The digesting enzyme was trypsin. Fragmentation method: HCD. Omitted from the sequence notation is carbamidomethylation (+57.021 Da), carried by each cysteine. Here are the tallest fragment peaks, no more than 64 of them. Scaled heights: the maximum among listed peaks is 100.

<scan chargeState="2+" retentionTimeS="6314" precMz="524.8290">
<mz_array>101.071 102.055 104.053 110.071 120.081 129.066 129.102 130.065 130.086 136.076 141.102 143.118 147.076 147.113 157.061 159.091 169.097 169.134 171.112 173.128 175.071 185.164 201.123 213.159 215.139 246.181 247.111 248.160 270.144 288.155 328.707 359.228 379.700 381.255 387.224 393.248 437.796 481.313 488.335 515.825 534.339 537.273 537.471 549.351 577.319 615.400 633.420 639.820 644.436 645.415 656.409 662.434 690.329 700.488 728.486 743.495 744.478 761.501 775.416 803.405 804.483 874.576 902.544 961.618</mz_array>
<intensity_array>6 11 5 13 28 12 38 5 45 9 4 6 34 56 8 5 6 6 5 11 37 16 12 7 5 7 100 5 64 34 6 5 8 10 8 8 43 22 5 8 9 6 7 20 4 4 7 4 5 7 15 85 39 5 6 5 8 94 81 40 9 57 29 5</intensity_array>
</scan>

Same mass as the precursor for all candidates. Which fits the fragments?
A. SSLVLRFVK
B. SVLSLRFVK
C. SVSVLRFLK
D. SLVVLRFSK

A, that is, SSLVLRFVK.

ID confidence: secure
Annotated peaks:
  120.081 immonium F
  129.102 y1-H2O
  130.086 y1-NH3
  147.076 a2
  147.113 y1
  157.061 b2-H2O
  173.128 internal-SL-CO
  175.071 b2
  185.164 internal-LV-CO
  201.123 internal-SL
  213.159 internal-LV
  246.181 y2
  270.144 b3-H2O
  288.155 b3
  328.707 b6^2+
  359.228 a4
  381.255 y6^2+
  387.224 b4
  393.248 y3
  437.796 y7^2+
  481.313 y8^2+
  515.825 precursor-H2O^2+
  549.351 y4
  656.409 b6
  662.434 y5
  744.478 y6-NH3
  761.501 y6
  902.544 b8
  961.618 y8